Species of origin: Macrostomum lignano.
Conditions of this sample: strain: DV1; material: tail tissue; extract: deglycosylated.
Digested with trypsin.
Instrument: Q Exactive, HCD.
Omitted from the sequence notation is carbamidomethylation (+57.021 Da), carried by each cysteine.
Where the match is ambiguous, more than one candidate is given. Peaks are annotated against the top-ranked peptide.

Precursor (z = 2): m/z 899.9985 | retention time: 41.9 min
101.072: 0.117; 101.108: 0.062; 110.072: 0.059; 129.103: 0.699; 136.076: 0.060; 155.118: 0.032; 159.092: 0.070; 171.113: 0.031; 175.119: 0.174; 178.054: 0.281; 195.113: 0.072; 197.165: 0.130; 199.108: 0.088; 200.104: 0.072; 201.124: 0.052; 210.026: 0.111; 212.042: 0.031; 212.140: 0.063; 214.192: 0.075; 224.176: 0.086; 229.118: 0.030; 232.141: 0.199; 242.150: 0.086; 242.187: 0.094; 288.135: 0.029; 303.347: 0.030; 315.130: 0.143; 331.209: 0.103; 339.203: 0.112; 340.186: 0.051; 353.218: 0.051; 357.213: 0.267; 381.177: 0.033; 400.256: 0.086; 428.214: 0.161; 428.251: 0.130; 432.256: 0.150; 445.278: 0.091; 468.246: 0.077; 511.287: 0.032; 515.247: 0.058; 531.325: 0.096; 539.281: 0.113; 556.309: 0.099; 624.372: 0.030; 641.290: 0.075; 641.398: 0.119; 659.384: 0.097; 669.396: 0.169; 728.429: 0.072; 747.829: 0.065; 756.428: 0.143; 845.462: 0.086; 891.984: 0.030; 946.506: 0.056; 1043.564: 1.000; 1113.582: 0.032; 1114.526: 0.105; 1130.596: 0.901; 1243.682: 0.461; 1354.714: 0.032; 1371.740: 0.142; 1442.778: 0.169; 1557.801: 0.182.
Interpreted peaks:
y1	175.119
y2	232.141
y3	331.209
y4	432.256
y5	531.325
y6	659.384
y7	845.462
y8	946.506
y9	1043.564
y10	1130.596
y11	1243.682
y12	1371.740
y13	1442.778
y14	1557.801
b2	242.187
b3	357.213
b4	428.251
b5	556.309
b6	669.396
b7	756.428
y12-NH3	1354.714
b2-H2O	224.176
b3-H2O	339.203
b3-NH3	340.186
b5-NH3	539.281
a1	101.108
a2	214.192
a4	400.256
a6	641.398
a7	728.429
int(PT-CO)	171.113
int(PT)	199.108
int(AQ)	200.104
int(LS)	201.124
int(LD)	229.118
int(QL)	242.150
int(TW)	288.135
int(DAQ)	315.130
int(LDAQ)	428.214
Q immonium	101.072
W immonium	159.092
Peptide: KLDAQLSPTWQVTVGR
Estimated probability: 0.99
Chemical formula: C80H131N23O24; Calculated mass: 1797.9737 Da; Precursor error: +4.8 ppm; Intensity explained: 74%; Bond coverage: 14 of 15; Neutral mass: 1797.982 Da; Residues whose order the peaks leave open: K1-L2